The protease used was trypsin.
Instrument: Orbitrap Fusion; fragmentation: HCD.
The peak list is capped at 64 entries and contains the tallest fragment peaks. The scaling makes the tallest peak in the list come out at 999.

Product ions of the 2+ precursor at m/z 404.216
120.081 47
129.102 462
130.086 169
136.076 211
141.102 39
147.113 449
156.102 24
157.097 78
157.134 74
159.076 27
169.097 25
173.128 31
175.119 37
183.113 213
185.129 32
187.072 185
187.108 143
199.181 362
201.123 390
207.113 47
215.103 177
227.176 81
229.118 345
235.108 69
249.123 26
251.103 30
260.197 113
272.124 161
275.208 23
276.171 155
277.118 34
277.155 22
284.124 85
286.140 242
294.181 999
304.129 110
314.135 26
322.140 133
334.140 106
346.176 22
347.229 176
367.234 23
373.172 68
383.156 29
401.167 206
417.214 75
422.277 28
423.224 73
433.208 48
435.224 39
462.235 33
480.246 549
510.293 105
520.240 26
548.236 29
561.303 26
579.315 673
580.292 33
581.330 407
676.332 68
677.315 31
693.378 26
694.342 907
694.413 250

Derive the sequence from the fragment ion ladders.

Neutral mass 806.417 Da (precursor m/z 404.216, 2+).

The y ladder begins at 19.018 (water plus a proton) and is read from the C-terminus:
y1 147.113: +128.095 = K
y2 294.181: +147.068 = F
y3 423.224: +129.043 = E
y4 480.246: +57.022 = G
y5 579.315: +99.069 = V
y6 694.342: +115.027 = D
Between the last y ion and the whole peptide (MH+): 113.08 = L/I

Matched peptide: IDVGEFK. Calculated mass: 806.417 Da. Caveat: nothing in these steps tells L from I.

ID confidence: 99%
Peak annotations:
294.181,y2
694.342,y6
579.315,y5
480.246,y4
129.102,y1-H2O
147.113,y1
201.123,a2
229.118,b2
286.140,int. VGE
401.167,int. DVGE
187.072,int. GE
215.103,int. DV
130.086,y1-NH3
272.124,int. DVG
276.171,y2-H2O
187.108,int. DV-CO
334.140,int. GEF
157.097,int. VG
423.224,y3
676.332,y6-H2O
433.208,int. VGEF
120.081,immonium F
277.118,int. EF
462.235,y4-H2O
677.315,y6-NH3
159.076,int. GE-CO
249.123,int. EF-CO
561.303,y5-H2O
277.155,y2-NH3